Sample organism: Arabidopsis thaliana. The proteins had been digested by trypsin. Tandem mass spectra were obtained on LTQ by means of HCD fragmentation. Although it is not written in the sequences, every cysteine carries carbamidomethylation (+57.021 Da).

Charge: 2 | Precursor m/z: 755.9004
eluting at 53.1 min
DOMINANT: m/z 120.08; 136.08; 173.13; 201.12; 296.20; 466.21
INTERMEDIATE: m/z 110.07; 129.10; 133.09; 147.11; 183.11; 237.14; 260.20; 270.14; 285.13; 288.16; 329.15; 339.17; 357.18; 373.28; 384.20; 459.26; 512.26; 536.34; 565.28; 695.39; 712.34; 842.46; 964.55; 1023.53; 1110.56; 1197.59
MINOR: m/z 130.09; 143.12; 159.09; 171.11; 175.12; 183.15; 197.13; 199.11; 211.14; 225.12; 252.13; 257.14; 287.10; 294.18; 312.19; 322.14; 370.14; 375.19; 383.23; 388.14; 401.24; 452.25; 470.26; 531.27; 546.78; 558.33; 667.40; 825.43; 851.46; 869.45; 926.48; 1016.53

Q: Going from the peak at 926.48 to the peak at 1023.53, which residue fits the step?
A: Gap 97.05: proline (P), residue mass 97.05.

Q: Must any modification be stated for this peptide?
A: No modifications to list.

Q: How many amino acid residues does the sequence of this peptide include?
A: A total of 13 residues.

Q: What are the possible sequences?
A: ISISSPTIFVHFY - very strong

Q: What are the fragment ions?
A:
m/z 110.07: immonium H
m/z 120.08: immonium F
m/z 136.08: immonium Y
m/z 171.11: int. PT-CO
m/z 173.13: a2
m/z 183.11: b2-H2O
m/z 199.11: int. PT
m/z 201.12: b2
m/z 237.14: int. VH
m/z 257.14: int. HF-CO
m/z 270.14: int. SIS-H2O
m/z 285.13: int. HF
m/z 288.16: int. SIS
m/z 294.18: int. PTI-H2O
m/z 296.20: b3-H2O
m/z 312.19: int. PTI
m/z 329.15: y2
m/z 375.19: int. SISS
m/z 383.23: b4-H2O
m/z 384.20: int. FVH
m/z 401.24: b4
m/z 459.26: int. PTIF
m/z 466.21: y3
m/z 470.26: b5-H2O
m/z 512.26: y8^2+
m/z 531.27: int. FVHF
m/z 546.78: y9-H2O^2+
m/z 558.33: int. PTIFV
m/z 565.28: y4
m/z 695.39: int. PTIFVH
m/z 712.34: y5
m/z 825.43: y6
m/z 926.48: y7
m/z 1023.53: y8
m/z 1110.56: y9
m/z 1197.59: y10

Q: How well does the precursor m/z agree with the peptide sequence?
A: Calculated m/z 755.9007 implies an error of -0.3 ppm.

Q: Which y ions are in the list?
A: y2, y3, y4, y5, y6, y7, y8, y9 and y10.

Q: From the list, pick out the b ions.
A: b2 and b4.

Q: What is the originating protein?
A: Tricyclene synthase, chloroplastic (TPS10, Q9ZUH4), residues 438 to 450; it is shared, with other genes numbering 4.